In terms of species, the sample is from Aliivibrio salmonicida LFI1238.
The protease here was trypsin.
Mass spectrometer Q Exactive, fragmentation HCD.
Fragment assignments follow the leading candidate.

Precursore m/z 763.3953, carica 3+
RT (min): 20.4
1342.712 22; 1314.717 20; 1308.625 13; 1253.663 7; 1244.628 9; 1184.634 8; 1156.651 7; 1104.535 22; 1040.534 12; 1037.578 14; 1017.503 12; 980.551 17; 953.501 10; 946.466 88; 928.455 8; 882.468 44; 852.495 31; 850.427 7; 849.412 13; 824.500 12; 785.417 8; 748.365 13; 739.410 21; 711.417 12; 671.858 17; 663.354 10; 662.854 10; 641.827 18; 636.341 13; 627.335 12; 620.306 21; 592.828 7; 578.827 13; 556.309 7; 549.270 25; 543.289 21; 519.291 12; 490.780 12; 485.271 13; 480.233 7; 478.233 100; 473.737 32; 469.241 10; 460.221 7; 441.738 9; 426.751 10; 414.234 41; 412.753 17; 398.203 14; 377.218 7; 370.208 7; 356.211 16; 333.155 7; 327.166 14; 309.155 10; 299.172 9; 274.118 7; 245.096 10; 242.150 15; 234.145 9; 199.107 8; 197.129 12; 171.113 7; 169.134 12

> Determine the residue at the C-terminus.
K, that is, lysine.

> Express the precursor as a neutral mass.
2287.164 Da, i.e. (m/z − 1.00728) × 3.

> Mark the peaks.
{"y2+": 234.145, "y4+": 478.233, "y5+": 549.270, "y6+": 620.306, "y7+": 748.365, "y8+": 849.412, "y9+": 946.466, "y9++": 473.737, "y10+": 1017.503, "y11+": 1104.535, "y13+": 1308.625, "b4+": 543.289, "b6+": 739.410, "b6++": 370.208, "b7+": 852.495, "b7++": 426.751, "b8+": 980.551, "b8++": 490.780, "b9+": 1037.578, "b9++": 519.291, "b10+": 1184.634, "b10++": 592.828, "b11++": 636.341, "b12+": 1342.712, "b12++": 671.858, "y4-CH4SO+": 414.234, "y4-H2O+": 460.221, "y5-CH4SO+": 485.271, "y6-CH4SO+": 556.309, "y8-CH4SO+": 785.417, "y9-CH4SO+": 882.468, "y9-H2O+": 928.455, "y9-CH4SO++": 441.738, "y10-CH4SO+": 953.501, "y11-CH4SO+": 1040.534, "y13-CH4SO+": 1244.628, "b11-H2O+": 1253.663, "b11-H2O++": 627.335, "b12-H2O++": 662.854, "a6+": 711.417, "a7+": 824.500, "a10+": 1156.651, "a12+": 1314.717, "int(PV-CO)": 169.134, "int(PT-CO)": 171.113, "int(PV)": 197.129, "int(PT)": 199.107, "int(LQ)": 242.150, "int(PM(+15.99))": 245.096, "int(LQG)": 299.172, "int(PTQ-H2O)": 309.155, "int(PTQ)": 327.166, "int(QGF)": 333.155, "int(APTQ)": 398.203, "int(PTQAA)": 469.241, "b12-H2O++ M+1": 663.354}

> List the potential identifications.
{"KREEPVLQGFSAPTQAAPM(+15.99)SK": "99%"}

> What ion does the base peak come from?
m/z 478.233 is assigned as y4+, that is, the last 4 residues (PMSK), charge 1+.